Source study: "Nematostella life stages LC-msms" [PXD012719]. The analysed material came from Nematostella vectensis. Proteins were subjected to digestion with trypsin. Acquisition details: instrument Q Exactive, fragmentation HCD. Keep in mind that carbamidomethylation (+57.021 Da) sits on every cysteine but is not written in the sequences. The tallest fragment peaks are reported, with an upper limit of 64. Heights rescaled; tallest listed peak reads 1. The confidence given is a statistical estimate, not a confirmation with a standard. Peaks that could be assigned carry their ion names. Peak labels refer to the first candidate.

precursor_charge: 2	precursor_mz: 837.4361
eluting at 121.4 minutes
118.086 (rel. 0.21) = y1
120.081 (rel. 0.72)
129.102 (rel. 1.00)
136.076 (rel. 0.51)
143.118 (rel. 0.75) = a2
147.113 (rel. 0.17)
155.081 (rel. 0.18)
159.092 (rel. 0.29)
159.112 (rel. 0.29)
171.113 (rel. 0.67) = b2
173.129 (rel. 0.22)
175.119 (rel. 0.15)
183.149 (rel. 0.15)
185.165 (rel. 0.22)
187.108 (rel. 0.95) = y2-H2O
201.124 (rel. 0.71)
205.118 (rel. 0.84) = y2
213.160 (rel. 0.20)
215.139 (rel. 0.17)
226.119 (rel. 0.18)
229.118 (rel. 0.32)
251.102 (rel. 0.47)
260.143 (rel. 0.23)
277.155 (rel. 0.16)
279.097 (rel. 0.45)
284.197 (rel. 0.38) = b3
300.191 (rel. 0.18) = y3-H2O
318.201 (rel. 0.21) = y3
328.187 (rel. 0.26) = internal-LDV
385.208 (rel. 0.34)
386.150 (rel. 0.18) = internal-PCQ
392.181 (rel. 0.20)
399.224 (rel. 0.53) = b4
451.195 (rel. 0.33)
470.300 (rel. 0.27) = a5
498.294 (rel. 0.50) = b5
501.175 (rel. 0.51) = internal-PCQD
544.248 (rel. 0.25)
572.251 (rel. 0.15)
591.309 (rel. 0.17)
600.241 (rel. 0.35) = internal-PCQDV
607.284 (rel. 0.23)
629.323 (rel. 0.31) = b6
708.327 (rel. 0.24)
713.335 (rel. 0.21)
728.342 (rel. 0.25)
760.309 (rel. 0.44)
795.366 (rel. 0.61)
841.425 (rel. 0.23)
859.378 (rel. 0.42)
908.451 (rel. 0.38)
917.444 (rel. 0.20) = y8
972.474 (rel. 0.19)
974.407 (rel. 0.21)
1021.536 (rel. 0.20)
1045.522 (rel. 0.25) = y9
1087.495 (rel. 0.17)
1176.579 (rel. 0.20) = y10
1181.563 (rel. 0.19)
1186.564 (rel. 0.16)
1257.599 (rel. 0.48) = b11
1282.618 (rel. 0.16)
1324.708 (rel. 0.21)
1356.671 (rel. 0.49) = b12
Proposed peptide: GILDVMKPCQDVLSV, 0.99
PTMs: only the fixed ones; Molecular formula: C72H124N18O23S2; Precursor error: +2.9 ppm; Intensity explained: 41%; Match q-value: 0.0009; Protein's organism: Nematostella vectensis; Neutral mass: 1672.858 Da; Termini: one end was not made by the enzyme; Residues whose order the peaks leave open: G1-I2, P8-D11